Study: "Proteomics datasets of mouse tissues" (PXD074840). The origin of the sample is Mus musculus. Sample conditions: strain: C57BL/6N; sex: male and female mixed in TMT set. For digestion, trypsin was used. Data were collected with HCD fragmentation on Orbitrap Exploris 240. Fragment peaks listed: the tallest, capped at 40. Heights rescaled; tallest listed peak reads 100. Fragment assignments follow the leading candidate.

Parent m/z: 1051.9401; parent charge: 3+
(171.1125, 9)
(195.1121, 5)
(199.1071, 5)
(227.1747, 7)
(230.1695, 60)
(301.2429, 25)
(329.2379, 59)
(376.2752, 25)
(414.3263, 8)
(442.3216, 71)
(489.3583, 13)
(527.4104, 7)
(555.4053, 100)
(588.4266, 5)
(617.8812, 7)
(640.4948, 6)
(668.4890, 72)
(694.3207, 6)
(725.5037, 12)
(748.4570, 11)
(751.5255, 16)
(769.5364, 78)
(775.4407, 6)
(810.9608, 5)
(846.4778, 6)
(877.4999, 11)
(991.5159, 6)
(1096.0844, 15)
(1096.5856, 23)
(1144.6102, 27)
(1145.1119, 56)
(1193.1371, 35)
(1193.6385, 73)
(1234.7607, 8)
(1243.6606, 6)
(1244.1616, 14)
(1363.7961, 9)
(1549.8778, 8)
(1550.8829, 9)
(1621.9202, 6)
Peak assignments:
y1: 376.2752
y2: 489.3583
y3: 588.4266
y4: 748.4570
y5: 877.4999
y6: 1234.7607
y6²⁺: 617.8812
y7: 1363.7961
y8: 1549.8778
y8²⁺: 775.4407
y9²⁺: 810.9608
y10²⁺: 846.4778
y14²⁺: 1096.0844
y15²⁺: 1144.6102
y16²⁺: 1193.1371
y17²⁺: 1243.6606
b1: 329.2379
b2: 442.3216
b3: 555.4053
b4: 668.4890
b5: 769.5364
b5-H2O: 751.5255
a1: 301.2429
a2: 414.3263
a3: 527.4104
a4: 640.4948
TP-CO internal: 171.1125
PP internal: 195.1121
TP internal: 199.1071
IL internal: 227.1747
PPPLC[+57.0215]E internal: 694.3207
whole tag: 230.1695
y14²⁺ isotope: 1096.5856
y15²⁺ isotope: 1145.1119
y16²⁺ isotope: 1193.6385
y17²⁺ isotope: 1244.1616
y8 isotope: 1550.8829
Shortlist:
1. [+229.1629]-VILITPPPLC[+57.0215]EAAWEK[+229.1629]EC[+57.0215]VLK[+229.1629] 99%
Formula: C137[13C]12H244N29[15N]3O37S2; Precursor error: +1.1 ppm; Share of listed intensity explained: 97%; Bond coverage: 17 of 20; Source protein: Isoamyl acetate-hydrolyzing esterase 1 homolog (Iah1, Q9DB29); Species: Mus musculus; Order taken from the database: P8-E11